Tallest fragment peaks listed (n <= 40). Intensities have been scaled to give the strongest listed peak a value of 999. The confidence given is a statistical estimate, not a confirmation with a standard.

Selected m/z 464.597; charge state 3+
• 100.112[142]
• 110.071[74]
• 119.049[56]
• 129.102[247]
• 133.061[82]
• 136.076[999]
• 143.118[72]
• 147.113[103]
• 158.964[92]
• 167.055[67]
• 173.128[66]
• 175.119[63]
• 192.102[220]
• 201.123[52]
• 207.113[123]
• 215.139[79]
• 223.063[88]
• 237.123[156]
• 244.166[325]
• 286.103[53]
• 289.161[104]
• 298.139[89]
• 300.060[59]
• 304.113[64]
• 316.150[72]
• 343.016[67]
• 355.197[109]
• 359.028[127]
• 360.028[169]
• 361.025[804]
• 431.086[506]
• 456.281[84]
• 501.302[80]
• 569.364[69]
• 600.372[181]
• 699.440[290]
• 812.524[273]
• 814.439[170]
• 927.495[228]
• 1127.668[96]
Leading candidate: YTDSIIVVKEPK (99%)
Molecular formula: C64H106N14O20; Calculated mass: 1390.7708 Da; Explained intensity: 47%; Backbone bonds with an ion: 7 of 11; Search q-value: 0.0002; Organism: Candidatus Nitrosocaldus; Residues whose order the peaks leave open: Y1-T2, D3-I5, K9-E10
Peak annotations:
• 100.112[142] [unknown]
• 110.071[74] [unknown]
• 119.049[56] [unknown]
• 129.102[247] [y1-18]
• 133.061[82] [unknown]
• 136.076[999] [Imm-Y]
• 143.118[72] [unknown]
• 147.113[103] [y1]
• 158.964[92] [unknown]
• 167.055[67] [unknown]
• 173.128[66] [unknown]
• 175.119[63] [unknown]
• 192.102[220] [unknown]
• 201.123[52] [unknown]
• 207.113[123] [unknown]
• 215.139[79] [unknown]
• 223.063[88] [unknown]
• 237.123[156] [a2]
• 244.166[325] [y2]
• 286.103[53] [int(TDS-18)]
• 289.161[104] [unknown]
• 298.139[89] [int(DSI-18)]
• 300.060[59] [unknown]
• 304.113[64] [int(TDS)]
• 316.150[72] [int(DSI)]
• 343.016[67] [unknown]
• 355.197[109] [y3-18]
• 359.028[127] [unknown]
• 360.028[169] [unknown]
• 361.025[804] [unknown]
• 431.086[506] [unknown]
• 456.281[84] [int(VVKE)]
• 501.302[80] [y4]
• 569.364[69] [unknown]
• 600.372[181] [y5]
• 699.440[290] [y6]
• 812.524[273] [y7]
• 814.439[170] [unknown]
• 927.495[228] [unknown]
• 1127.668[96] [y10]

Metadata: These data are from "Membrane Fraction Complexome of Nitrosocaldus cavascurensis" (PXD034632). Biological source: Candidatus Nitrosocaldus cavascurensis. Membranes isolated by ultracentrifugation, solubilized with DDM, separated on 3-12% blue-native PAGE; bands excised, reduced, alkylated, trypsin digested, StageTip desalted; nanoLC (UltiMate 3000) Q Exactive HF-X, HCD, label-free. Experimental condition: material: cell membrane fraction; medium: freshwater medium with 1 mM ammonium chloride and 1 mM pyruvate; setting: bioreactor batch culture at 68 °C, pH 7.0; extract: n-dodecyl-beta-D-maltoside solubilized membrane proteins, blue-native PAGE gel bands. The proteins had been digested by trypsin. Fragments with a clear isotope pattern were recalculated as singly charged ions.